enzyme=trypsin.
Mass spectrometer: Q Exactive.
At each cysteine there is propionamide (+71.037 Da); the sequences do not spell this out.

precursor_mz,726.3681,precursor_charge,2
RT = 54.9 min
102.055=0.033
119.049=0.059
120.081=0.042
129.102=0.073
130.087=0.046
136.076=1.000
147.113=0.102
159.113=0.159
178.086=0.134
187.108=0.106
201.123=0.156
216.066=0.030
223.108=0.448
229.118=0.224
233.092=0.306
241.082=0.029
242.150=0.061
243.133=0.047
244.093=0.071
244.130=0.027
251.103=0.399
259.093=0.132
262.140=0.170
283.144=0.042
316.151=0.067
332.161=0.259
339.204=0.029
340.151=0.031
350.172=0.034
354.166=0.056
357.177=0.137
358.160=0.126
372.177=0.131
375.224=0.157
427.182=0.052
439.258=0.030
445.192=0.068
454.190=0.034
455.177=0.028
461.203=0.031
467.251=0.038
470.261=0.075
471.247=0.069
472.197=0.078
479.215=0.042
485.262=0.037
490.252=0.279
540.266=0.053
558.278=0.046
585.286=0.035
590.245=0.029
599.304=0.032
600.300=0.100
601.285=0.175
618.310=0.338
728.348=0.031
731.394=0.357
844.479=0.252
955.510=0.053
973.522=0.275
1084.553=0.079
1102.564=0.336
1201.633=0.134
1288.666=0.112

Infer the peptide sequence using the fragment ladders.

The precursor m/z of 726.3681 at charge 2+ translates to a neutral mass of 1450.722 Da.

y-ion series, C-terminus onward, starting at 19.018 (water plus a proton):
y1 147.113: +128.095 = K
y2 262.140: +115.027 = D
y3 375.224: +113.084 = L/I
y4 490.252: +115.028 = D
y5 618.310: +128.058 = Q
y6 731.394: +113.084 = L/I
y7 844.479: +113.085 = L/I
y8 973.522: +129.043 = E
y9 1102.564: +129.042 = E
y10 1201.633: +99.069 = V
y11 1288.666: +87.033 = S
The gap from the last y ion to the whole peptide (MH+) is 163.06, which corresponds to Y

b series, reading in from the N-terminus, initial value a proton (1.007):
b2 251.103: +250.096 = perhaps S + Y (order unknown)
b3 350.172: +99.069 = V
b4 479.215: +129.043 = E

The sequence assigned to this spectrum is YSVEELIQDLDK, and its computed mass is 1450.719 Da. The masses do not tell L from I, so that choice is not read from the ladders.

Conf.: very high, 99%
Interpreted peaks:
m/z 136.076: imm. Y
m/z 223.108: a2
m/z 251.103: b2
m/z 731.394: y6
m/z 618.310: y5
m/z 1102.564: y9
m/z 233.092: b2-H2O
m/z 490.252: y4
m/z 973.522: y8
m/z 332.161: b3-H2O
m/z 844.479: y7
m/z 229.118: internal VE
m/z 601.285: y5-NH3
m/z 262.140: y2
m/z 159.113: internal SV-CO
m/z 375.224: y3
m/z 201.123: internal VE-CO
m/z 357.177: internal IQD
m/z 1201.633: y10
m/z 259.093: internal EE
m/z 372.177: internal EEL
m/z 358.160: internal VEE
m/z 1288.666: y11
m/z 187.108: internal SV
m/z 147.113: y1
m/z 600.300: y5-H2O
m/z 1084.553: y9-H2O
m/z 470.261: internal LIQD
m/z 129.102: y1-H2O
m/z 244.093: internal QD
m/z 471.247: internal VEEL
m/z 445.192: internal SVEE
m/z 316.151: internal SVE
m/z 242.150: internal IQ
m/z 354.166: internal EEL-H2O
m/z 955.510: y8-H2O
m/z 243.133: internal EL
m/z 130.087: y1-NH3
m/z 479.215: b4
m/z 485.262: internal EELI
m/z 350.172: b3
m/z 102.055: imm. E
m/z 461.203: b4-H2O
m/z 340.151: internal VEE-H2O
m/z 241.082: internal EE-H2O
m/z 590.245: b5-H2O
m/z 244.130: y2-H2O